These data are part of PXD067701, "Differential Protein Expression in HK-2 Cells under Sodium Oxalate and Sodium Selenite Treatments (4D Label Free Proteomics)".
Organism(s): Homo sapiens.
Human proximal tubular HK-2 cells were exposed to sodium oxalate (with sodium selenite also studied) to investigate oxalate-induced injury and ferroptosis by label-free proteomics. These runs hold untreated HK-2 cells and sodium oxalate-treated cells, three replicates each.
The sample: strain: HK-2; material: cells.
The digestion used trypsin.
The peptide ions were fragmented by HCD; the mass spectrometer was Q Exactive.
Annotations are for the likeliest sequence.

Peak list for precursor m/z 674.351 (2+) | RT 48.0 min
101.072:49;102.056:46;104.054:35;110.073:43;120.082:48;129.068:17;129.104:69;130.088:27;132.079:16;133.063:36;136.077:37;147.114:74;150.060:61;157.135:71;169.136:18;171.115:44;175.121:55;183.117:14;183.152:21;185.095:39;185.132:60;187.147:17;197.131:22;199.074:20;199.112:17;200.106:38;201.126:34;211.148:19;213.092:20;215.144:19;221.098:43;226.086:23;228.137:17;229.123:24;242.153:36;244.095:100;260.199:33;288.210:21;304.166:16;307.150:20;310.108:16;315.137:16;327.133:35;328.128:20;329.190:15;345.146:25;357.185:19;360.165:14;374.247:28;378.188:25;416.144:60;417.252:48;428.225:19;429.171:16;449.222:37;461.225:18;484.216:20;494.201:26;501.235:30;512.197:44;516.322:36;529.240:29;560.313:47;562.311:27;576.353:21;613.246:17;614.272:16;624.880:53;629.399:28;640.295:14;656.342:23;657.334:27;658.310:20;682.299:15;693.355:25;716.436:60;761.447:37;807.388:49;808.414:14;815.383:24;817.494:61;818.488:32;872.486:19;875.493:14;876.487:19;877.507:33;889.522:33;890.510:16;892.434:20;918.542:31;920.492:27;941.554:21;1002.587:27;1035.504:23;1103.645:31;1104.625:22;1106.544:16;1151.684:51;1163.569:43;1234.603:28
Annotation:
147.114,y1
307.150,y2
378.188,y3
449.222,y4
562.311,y5
693.355,y6
807.388,y7
920.492,y8
1035.504,y9
1106.544,y10
1163.569,y11
1234.603,y12
185.132,b2
242.153,b3
428.225,b5
129.104,y1-H2O
130.088,y1-NH3
157.135,a2
104.054,imm. M
Assignment: IAGADINMLAAC[+57.0215]K (0.99)
Monoisotopic mass: 1346.6686 Da; Backbone bonds with an ion: 12 of 12; From protein: Trifunctional enzyme subunit alpha, mitochondrial (HADHA, P40939); Location: 99-111; Cleavage: one end was not made by the enzyme; Order not fixed by the main ion series: none